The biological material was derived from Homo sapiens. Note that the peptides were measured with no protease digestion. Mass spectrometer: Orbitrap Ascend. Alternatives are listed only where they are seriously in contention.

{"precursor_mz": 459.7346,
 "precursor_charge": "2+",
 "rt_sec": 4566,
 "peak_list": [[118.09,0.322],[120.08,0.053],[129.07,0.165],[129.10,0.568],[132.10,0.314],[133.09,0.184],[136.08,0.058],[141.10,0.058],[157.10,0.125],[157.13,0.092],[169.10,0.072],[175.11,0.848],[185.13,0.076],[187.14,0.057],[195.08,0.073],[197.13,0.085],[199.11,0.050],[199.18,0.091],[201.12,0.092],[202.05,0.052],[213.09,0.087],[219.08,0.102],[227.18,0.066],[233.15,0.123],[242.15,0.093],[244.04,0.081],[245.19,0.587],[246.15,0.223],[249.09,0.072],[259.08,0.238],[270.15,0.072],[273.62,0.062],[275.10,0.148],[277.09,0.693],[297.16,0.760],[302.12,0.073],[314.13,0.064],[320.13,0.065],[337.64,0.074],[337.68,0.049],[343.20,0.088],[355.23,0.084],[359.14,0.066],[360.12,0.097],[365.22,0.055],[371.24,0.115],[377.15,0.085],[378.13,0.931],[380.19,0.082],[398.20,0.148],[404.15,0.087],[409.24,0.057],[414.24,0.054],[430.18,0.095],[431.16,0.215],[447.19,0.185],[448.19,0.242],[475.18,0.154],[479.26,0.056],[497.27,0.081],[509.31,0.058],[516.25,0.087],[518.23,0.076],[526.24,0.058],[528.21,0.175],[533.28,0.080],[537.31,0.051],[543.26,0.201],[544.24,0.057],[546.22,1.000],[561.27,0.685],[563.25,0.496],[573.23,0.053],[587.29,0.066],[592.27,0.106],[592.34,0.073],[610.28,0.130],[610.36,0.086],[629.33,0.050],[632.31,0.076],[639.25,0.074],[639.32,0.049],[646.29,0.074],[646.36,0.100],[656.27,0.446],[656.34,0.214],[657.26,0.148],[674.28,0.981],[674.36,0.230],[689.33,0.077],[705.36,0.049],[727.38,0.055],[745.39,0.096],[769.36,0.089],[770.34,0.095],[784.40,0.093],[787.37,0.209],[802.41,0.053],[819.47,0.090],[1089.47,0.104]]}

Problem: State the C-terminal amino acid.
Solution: It is leucine or isoleucine (L/I).

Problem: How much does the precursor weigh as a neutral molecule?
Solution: 917.455 Da = 2 × (m/z − 1.00728).

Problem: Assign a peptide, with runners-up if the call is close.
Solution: M(+15.99)ETPAQLL
Conf.: 0.99

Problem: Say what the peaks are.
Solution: [(132.10, "y1"), (213.09, "b2-CH4SO"), (227.18, "y2-H2O"), (245.19, "y2"), (249.09, "a2"), (259.08, "b2-H2O"), (270.15, "int(TPA)"), (277.09, "b2"), (297.16, "int(PAQ)"), (314.13, "b3-CH4SO"), (355.23, "y3-H2O"), (360.12, "b3-H2O"), (378.13, "b3"), (398.20, "int(TPAQ)"), (447.19, "a4"), (475.18, "b4"), (518.23, "a5"), (528.21, "b5-H2O"), (546.22, "b5"), (610.28, "b6-CH4SO"), (656.27, "b6-H2O"), (674.28, "b6"), (769.36, "b7-H2O"), (770.34, "b7-NH3"), (787.37, "b7")]

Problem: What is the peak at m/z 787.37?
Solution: The peak at m/z 787.37 is assigned to b7, which represents the first 7 residues (METPAQL), charge 1+.

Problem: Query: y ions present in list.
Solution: y1 and y2.